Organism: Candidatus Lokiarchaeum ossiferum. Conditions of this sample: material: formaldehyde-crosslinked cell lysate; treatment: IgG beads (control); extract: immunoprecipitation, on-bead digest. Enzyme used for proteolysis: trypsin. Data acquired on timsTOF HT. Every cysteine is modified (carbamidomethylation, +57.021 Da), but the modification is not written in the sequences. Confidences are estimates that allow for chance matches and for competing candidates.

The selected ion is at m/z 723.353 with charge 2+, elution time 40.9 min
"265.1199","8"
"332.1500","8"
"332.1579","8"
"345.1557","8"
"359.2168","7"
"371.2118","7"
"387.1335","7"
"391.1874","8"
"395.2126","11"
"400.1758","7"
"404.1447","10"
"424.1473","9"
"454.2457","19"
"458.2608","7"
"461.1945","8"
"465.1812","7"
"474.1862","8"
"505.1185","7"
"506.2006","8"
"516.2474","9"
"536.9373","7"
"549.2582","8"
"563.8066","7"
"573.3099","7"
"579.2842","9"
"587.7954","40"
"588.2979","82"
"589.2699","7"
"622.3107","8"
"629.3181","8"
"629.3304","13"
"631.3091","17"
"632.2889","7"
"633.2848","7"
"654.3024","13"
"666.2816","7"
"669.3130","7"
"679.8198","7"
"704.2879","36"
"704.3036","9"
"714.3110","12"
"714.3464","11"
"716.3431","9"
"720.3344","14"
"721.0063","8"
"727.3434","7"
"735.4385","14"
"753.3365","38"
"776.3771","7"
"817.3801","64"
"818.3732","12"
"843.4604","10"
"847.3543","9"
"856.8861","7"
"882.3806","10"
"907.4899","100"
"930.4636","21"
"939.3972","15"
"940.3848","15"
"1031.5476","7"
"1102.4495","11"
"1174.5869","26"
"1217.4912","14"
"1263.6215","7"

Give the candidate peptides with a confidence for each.
SPSPFILDENGNR (secure)

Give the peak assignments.
589.2699: y5, 704.3036: y6, 817.3801: y7, 930.4636: y8, 1174.5869: y10, 587.7954: y10++, 631.3091: y11++, 516.2474: b5, 629.3304: b6, 579.2842: y10-NH3++, 622.3107: y11-H2O++, 714.3464: parent-H2O++